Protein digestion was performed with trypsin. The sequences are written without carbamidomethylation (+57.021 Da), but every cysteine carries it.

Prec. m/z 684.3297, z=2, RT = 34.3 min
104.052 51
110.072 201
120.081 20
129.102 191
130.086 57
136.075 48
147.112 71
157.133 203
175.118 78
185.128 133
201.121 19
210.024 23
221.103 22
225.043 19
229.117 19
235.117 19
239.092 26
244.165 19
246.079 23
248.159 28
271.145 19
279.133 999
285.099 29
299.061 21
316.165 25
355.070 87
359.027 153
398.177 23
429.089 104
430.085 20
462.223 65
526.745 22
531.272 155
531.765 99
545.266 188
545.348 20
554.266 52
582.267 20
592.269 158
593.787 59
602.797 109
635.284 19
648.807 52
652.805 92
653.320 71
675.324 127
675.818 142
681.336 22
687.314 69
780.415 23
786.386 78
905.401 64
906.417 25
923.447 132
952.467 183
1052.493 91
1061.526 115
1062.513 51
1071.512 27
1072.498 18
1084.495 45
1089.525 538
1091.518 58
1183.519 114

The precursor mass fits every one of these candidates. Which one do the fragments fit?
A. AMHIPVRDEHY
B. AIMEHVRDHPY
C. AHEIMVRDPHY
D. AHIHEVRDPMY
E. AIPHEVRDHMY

B - AIMEHVRDHPY. Count of matched b and y ions: 2 for A, 18 for B, 7 for C, 2 for D and 5 for E.

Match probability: 99%
What each peak is: 104.052 is M immonium; 110.072 is H immonium; 136.075 is Y immonium; 157.133 is a2; 185.128 is b2; 235.117 is int. HP; 279.133 is y2; 316.165 is b3; 462.223 is y7^2; 526.745 is y8^2; 545.266 is b9^2; 582.267 is b5; 592.269 is y9^2; 593.787 is b10^2; 648.807 is y10^2; 675.324 is prec-H2O^2; 675.818 is prec-NH3^2; 681.336 is b6; 687.314 is y5; 786.386 is y6; 906.417 is y7-NH3; 923.447 is y7; 952.467 is b8; 1052.493 is y8; 1061.526 is a9; 1071.512 is b9-H2O; 1072.498 is b9-NH3; 1089.525 is b9; 1183.519 is y9